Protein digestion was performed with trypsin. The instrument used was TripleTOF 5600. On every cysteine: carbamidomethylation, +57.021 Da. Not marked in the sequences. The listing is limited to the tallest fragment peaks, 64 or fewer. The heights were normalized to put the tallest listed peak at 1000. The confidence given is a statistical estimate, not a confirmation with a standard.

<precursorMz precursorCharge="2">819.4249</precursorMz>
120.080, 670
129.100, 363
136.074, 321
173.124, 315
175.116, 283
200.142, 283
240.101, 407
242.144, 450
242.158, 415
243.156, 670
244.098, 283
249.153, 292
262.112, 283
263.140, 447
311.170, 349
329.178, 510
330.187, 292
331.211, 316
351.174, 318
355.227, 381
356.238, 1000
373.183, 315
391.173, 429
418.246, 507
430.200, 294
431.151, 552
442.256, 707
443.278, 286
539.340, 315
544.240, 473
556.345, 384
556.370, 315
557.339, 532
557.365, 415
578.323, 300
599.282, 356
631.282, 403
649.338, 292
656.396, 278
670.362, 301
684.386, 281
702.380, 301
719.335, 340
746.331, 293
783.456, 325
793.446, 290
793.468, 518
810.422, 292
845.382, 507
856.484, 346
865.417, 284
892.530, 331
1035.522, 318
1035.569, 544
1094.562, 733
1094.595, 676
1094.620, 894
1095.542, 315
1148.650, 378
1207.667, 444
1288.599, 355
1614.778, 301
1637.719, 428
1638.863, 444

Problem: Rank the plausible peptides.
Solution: [Acetyl]-MEQLSDVYIVSGVR
Confidence in the match: 0.99

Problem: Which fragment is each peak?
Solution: y1 = 175.116 | y3 = 331.211 | y4 = 418.246 | y7 = 793.446 | y8 = 892.530 | y10 = 1094.595 | y11 = 1207.667 | b4 = 544.240 | b5 = 631.282 | b7 = 845.382 | precursor-H2O 2+ = 810.422 | Y immonium = 136.074

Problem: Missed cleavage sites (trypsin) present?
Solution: Zero.

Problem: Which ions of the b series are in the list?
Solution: b4, b5 and b7.

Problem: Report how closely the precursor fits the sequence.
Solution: Referenced to the computed m/z of 819.4138, the error is +13.5 ppm.

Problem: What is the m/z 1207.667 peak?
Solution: The peak at m/z 1207.667 comes from y11, that is, the last 11 residues (LSDVYIVSGVR), charge 1+.